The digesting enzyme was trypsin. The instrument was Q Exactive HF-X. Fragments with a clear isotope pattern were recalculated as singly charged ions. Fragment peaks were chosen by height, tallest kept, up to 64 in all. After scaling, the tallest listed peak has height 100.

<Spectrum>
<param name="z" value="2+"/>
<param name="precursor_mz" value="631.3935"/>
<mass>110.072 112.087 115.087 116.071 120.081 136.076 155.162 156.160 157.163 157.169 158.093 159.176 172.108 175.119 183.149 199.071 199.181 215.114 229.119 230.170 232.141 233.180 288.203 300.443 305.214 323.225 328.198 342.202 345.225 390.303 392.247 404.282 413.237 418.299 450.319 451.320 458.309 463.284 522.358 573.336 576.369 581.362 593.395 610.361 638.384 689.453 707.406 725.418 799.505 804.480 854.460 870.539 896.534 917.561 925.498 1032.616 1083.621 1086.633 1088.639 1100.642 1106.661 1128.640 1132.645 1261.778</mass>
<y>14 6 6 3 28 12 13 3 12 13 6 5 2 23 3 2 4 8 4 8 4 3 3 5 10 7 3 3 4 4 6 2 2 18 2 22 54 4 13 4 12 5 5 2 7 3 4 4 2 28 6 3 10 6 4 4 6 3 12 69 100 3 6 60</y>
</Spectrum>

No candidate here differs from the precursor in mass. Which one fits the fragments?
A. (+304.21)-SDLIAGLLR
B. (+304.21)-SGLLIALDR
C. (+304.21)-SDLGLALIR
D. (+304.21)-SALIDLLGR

D. Matching b and y ions: 6 for A, 3 for B, 4 for C and 13 for D.

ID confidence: confident
Fragment assignments:
175.119 y1
232.141 y2
345.225 y3
458.309 y4
573.336 y5
799.505 y7
870.539 y8
392.247 b1
463.284 b2
576.369 b3
689.453 b4
804.480 b5
917.561 b6
158.093 y1-17
215.114 y2-17
328.198 y3-17
1261.778 p
342.202 internal LID
413.237 internal ALID
112.087 immonium R-17
305.214 intact tag